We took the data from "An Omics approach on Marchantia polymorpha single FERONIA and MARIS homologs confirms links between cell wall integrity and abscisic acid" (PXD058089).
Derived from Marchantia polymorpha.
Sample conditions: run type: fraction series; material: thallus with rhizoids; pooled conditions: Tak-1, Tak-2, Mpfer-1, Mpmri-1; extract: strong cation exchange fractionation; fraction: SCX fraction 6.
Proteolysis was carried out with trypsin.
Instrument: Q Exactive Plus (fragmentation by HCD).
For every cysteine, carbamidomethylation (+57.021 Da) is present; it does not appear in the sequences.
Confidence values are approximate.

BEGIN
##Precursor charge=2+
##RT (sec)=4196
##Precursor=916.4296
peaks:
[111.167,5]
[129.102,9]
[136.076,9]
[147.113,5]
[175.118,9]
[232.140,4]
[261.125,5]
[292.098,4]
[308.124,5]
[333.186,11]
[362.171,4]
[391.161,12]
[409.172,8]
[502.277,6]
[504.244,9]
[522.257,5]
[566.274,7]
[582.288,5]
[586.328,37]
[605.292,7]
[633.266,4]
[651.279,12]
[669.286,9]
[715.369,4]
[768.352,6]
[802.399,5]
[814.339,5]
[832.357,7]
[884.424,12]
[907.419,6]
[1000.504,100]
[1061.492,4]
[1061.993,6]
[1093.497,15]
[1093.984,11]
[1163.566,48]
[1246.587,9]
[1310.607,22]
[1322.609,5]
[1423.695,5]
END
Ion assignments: 136.076 (Y immonium), 175.118 (y1), 232.140 (y2), 261.125 (int. LM(+15.99)), 308.124 (b3), 333.186 (y3), 362.171 (int. YPT), 391.161 (b4-H2O), 409.172 (b4), 504.244 (b5-H2O), 522.257 (b5), 582.288 (y11++), 586.328 (y6), 605.292 (b6-CH4SO), 651.279 (b6-H2O), 669.286 (b6), 715.369 (y7), 768.352 (b7-CH4SO), 802.399 (y8), 814.339 (b7-H2O), 832.357 (b7), 884.424 (p-CH4SO++), 907.419 (p-H2O++), 1000.504 (y10), 1163.566 (y11), 1310.607 (y12), 1423.695 (y13)
Best hit: SGYTLM(+15.99)YPTSEPGVTGR
Conf.: 0.99
PTMs: oxidation on M6
Mass error: -0.6 ppm
Matched intensity: 80%
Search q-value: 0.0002
Order not fixed by the main ion series: S1-Y3, P8-T9, P12-V14